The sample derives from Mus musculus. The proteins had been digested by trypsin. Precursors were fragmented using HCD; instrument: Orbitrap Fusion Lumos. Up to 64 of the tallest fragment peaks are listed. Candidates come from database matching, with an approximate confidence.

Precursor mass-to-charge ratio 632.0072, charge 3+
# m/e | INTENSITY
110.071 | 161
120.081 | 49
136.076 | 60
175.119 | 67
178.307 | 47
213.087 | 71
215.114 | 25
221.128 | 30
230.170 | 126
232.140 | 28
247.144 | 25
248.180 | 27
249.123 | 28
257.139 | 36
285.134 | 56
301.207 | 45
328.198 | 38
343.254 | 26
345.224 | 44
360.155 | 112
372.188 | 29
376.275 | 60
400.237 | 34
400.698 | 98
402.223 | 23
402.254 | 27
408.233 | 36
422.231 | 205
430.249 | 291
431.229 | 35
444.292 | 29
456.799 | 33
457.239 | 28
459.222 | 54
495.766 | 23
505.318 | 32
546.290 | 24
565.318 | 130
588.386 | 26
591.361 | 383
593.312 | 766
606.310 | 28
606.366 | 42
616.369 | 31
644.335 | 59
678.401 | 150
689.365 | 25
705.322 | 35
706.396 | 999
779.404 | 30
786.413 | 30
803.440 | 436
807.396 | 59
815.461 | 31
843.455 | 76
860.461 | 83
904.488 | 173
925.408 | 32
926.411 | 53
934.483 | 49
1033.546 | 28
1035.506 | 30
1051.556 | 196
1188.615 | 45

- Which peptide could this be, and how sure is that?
  [+229.1629]-AEYIHFTPDFVLGR
Probability correct: 99%

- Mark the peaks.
  110.071 = H immonium | 120.081 = F immonium | 136.076 = Y immonium | 175.119 = y1 | 213.087 = int(PD) | 215.114 = y2-NH3 | 221.128 = int(FT-CO) | 230.170 = whole tag | 232.140 = y2 | 247.144 = int(FV) | 249.123 = int(FT) | 257.139 = int(HF-CO) | 285.134 = int(HF) | 301.207 = b1 | 328.198 = y3-NH3 | 345.224 = y3 | 360.155 = int(PDF) | 402.223 = y7++ | 402.254 = a2 | 422.231 = b5++ | 430.249 = b2 | 444.292 = y4 | 459.222 = int(PDFV) | 495.766 = b6++ | 546.290 = b7++ | 565.318 = a3 | 591.361 = y5 | 593.312 = b3 | 678.401 = a4 | 689.365 = y6-NH3 | 706.396 = b4 | 786.413 = y7-NH3 | 803.440 = y7 | 815.461 = a5 | 843.455 = b5 | 904.488 = y8 | 1033.546 = y9-H2O | 1051.556 = y9 | 1188.615 = b8

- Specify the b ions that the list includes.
  b1, b2, b3, b4, b5, b6, b7 and b8.

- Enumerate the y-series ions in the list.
  y1, y2, y3, y4, y5, y7, y8 and y9.